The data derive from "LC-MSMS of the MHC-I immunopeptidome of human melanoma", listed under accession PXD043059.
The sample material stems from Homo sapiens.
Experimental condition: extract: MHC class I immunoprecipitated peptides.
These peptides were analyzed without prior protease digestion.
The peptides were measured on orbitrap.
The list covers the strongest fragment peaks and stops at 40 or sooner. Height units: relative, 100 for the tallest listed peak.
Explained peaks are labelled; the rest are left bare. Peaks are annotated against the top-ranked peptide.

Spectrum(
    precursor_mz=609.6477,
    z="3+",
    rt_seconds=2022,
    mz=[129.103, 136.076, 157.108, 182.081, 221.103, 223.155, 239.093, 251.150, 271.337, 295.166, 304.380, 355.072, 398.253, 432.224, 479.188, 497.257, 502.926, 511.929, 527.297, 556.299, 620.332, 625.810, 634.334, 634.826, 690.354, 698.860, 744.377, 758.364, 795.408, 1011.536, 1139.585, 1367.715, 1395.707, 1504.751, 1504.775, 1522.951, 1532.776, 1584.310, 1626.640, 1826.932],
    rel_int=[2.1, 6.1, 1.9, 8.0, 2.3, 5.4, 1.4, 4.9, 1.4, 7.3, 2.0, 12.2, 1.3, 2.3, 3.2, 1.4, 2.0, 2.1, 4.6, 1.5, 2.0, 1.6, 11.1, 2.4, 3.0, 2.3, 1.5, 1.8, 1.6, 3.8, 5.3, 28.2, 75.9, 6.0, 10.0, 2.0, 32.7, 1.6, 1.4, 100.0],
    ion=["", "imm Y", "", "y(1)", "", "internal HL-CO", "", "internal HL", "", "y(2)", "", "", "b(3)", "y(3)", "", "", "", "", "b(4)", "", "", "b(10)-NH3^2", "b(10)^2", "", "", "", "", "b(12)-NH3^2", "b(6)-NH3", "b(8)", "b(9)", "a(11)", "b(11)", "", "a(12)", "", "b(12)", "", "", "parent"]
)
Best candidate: RQIEREAQQQQHLY
Confidence: 0.99
Mods: none
Elemental formula: C77H123N27O25
Calculated monoisotopic mass: 1825.9183 Da
Matched intensity: 85%
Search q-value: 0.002
Precursor neutral mass: 1825.921 Da
Order not fixed by the main ion series: R1-I3, R5-Q8